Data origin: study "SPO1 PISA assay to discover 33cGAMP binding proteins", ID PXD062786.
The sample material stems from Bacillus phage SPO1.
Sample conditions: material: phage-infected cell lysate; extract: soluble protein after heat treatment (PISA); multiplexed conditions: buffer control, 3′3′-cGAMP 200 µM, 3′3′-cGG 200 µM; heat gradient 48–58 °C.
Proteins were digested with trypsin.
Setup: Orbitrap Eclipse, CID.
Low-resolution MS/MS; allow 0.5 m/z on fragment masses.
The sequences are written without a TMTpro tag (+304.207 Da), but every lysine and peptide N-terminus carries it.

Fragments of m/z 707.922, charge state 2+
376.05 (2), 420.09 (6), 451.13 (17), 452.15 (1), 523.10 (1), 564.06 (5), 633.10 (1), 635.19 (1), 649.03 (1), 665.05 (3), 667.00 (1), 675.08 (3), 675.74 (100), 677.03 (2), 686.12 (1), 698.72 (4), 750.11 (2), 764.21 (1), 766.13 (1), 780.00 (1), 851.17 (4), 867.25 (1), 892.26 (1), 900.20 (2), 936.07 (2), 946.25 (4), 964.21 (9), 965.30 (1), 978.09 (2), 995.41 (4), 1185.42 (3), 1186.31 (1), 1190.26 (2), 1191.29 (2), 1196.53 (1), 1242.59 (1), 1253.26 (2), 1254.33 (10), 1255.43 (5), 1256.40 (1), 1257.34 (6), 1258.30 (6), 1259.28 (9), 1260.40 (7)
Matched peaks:
  451.13 y1+
  564.06 y2+
  665.05 y3+
  995.41 y6+
  420.09 b1+
  750.11 b4+
  851.17 b5+
  964.21 b6+
  946.25 b6-H2O+
  698.72 p-H2O++
  452.15 y1+ M+1
  965.30 b6+ M+1
Putative peptide: DQTTTIK - almost certain
Modifications: only the fixed ones; Elemental formula: C49[13C]14H109N11[15N]4O20; Share of listed intensity explained: 25%; Cleavages seen: 4 of 6; Neutral mass: 1413.829 Da